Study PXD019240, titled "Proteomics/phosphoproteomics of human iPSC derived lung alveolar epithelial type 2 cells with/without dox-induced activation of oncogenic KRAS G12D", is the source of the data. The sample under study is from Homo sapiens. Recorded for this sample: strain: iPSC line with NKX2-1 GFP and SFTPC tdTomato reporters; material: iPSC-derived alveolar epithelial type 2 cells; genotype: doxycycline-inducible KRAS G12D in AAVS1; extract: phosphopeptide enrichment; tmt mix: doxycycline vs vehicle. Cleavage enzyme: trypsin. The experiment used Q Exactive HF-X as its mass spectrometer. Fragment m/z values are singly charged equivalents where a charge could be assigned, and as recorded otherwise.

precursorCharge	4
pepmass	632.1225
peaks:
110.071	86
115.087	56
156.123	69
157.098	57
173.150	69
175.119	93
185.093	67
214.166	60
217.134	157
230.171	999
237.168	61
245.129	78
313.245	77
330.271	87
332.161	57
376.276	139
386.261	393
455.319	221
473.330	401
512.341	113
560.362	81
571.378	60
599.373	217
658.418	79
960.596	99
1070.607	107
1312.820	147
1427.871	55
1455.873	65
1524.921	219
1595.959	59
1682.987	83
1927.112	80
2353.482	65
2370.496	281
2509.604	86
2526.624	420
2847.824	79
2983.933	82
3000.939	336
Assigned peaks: 376.276 is y1, 473.330 is y2, 237.168 is y2^2, 560.362 is y3, 1070.607 is y8, 1427.871 is y9, 1524.921 is y10, 1595.959 is y11, 1682.987 is y12, 1927.112 is y14, 599.373 is b4, 1455.873 is b10, 455.319 is y2-H2O, 571.378 is a4, 332.161 is int PFS, 512.341 is int GPK(+229.16), 230.171 is intact tag
Proposed sequence: SGPK(+229.16)PFSAPK(+229.16)PQTSPSPK(+229.16)
Probability correct: 99%
Lower-ranked matches: none in contention
Theoretical neutral mass: 2524.4622 Da; Error: -0.5 ppm; Backbone bonds with an ion: 9 of 17; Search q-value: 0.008; Species: Homo sapiens